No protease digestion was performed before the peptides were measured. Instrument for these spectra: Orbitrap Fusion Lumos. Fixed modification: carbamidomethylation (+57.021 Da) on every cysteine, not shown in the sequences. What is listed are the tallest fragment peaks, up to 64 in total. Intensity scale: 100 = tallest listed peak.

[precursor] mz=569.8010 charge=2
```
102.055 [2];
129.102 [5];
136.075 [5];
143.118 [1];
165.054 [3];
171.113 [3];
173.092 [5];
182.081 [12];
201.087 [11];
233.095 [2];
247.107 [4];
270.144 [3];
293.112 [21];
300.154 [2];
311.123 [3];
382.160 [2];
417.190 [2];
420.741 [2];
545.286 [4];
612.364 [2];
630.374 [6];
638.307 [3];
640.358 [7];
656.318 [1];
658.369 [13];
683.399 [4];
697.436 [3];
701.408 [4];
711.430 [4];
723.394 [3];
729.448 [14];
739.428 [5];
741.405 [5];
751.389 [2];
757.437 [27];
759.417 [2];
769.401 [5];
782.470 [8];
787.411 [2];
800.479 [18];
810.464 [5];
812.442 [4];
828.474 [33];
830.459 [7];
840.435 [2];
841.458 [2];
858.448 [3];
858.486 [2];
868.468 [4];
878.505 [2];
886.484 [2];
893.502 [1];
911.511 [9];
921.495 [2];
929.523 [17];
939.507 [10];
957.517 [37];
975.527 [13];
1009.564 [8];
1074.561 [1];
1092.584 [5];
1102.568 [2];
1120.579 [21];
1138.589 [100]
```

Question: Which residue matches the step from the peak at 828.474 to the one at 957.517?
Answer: Spacing 129.043 -> glutamate (E), residue mass 129.043.

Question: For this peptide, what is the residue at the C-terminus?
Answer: That is tyrosine (Y).

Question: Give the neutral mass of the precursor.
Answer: Result 1137.587 Da; calc: (m/z − 1.00728) × 2.

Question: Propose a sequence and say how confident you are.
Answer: EMRKIVAEY (99%)

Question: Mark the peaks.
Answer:
182.081,y1
311.123,y2
382.160,y3
878.505,y7
417.190,b3
545.286,b4
658.369,b5
757.437,b6
828.474,b7
957.517,b8
293.112,y2-18
640.358,b5-18
739.428,b6-18
810.464,b7-18
939.507,b8-18
102.055,a1
233.095,a2
630.374,a5
800.479,a7
929.523,a8
1138.589,precursor
300.154,int VAE
136.075,immonium Y

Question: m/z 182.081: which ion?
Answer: That peak, m/z 182.081, is y1: the last residue (Y), charge 1+.

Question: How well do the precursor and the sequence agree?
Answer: Calculation gives m/z 569.7999, hence an error of +1.9 ppm.

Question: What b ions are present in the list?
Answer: b3, b4, b5, b6, b7 and b8.